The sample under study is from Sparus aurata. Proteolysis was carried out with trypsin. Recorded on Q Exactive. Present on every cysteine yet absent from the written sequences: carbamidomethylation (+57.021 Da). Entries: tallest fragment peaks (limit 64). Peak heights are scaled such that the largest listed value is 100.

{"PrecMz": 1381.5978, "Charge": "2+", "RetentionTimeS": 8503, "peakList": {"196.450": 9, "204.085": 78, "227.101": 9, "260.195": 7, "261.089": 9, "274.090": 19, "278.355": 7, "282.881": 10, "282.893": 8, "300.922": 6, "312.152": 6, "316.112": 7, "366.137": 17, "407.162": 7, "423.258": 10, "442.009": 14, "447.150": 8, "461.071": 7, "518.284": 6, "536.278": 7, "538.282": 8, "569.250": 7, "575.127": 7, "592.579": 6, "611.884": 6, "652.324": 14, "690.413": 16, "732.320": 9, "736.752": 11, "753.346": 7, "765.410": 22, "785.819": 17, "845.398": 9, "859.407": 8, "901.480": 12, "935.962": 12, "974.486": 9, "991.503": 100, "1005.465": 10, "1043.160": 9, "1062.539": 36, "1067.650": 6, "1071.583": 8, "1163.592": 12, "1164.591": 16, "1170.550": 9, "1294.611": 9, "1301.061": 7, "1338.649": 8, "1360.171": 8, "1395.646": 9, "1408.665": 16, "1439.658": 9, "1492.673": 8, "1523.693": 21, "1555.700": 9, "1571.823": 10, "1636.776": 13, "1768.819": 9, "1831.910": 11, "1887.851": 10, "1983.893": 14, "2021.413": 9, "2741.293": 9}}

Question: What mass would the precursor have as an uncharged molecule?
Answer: That works out to 2761.181 Da: (m/z − 1.00728) × 2.

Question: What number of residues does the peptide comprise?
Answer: 25 residues long.

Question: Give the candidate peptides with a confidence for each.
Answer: MEGESSSASEMLDNMTAPELNDYLK
Confidence in the match: very high

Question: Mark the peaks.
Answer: 260.20: y2, 261.09: b2, 316.11: EGE internal, 423.26: y3, 447.15: b4, 538.28: y4, 569.25: PELND internal, 652.32: y5, 753.35: y13-H2O++, 765.41: y6, 974.49: y8-NH3, 991.50: y8, 1062.54: y9, 1163.59: y10, 1164.59: y10 13C, 1294.61: y11, 1408.67: y12, 1523.69: y13, 1636.78: y14, 1983.89: y17